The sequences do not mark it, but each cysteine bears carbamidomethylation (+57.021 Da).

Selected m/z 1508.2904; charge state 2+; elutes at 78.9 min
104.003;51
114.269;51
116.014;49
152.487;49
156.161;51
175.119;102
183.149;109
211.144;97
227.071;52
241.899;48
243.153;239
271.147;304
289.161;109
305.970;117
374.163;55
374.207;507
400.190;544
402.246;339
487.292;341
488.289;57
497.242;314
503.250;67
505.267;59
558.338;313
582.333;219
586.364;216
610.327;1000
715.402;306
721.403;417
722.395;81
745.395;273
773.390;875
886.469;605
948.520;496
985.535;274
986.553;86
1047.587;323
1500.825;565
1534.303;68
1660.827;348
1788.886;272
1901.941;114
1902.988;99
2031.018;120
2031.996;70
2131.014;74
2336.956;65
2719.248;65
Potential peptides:
1) [Delta:H(2)C(2)]-LMEPIYLVEIQCPEQVVGGIYGVLNR: 0.90
PTMs: an acetaldehyde adduct on the N-terminus
Theoretical neutral mass: 3014.5609 Da
Error: +1.8 ppm
Neutral mass: 3014.566 Da
Residues the ladder does not order: L1-M2, E9-I10, P13-V16, G18-I20, G22-V23
Ions assigned:
- y1, 175.119
- y2, 289.161
- y3, 402.246
- y5, 558.338
- y6, 721.403
- y9, 948.520
- y10, 1047.587
- y14, 1500.825
- y15, 1660.827
- y16, 1788.886
- y18, 2031.018
- b2, 271.147
- b3, 400.190
- b4, 497.242
- b5, 610.327
- b6, 773.390
- b7, 886.469
- b8, 985.535
- a2, 243.153
- a5, 582.333
- a6, 745.395
- internal PI-CO, 183.149
- internal PI, 211.144
- internal PIY, 374.207
- internal PIYL, 487.292
- internal EPIY, 503.250
- internal YLVE, 505.267
- internal PIYLVE, 715.402

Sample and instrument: organism=Homo sapiens. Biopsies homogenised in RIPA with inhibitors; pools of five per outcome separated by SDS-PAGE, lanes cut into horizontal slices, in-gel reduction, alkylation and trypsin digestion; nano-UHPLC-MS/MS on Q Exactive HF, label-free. Sample details: run type: fraction series; material: kidney cortex biopsy, pooled; fraction: gel slice 08. The proteins underwent trypsin digestion. The instrument in this experiment was Q Exactive HF.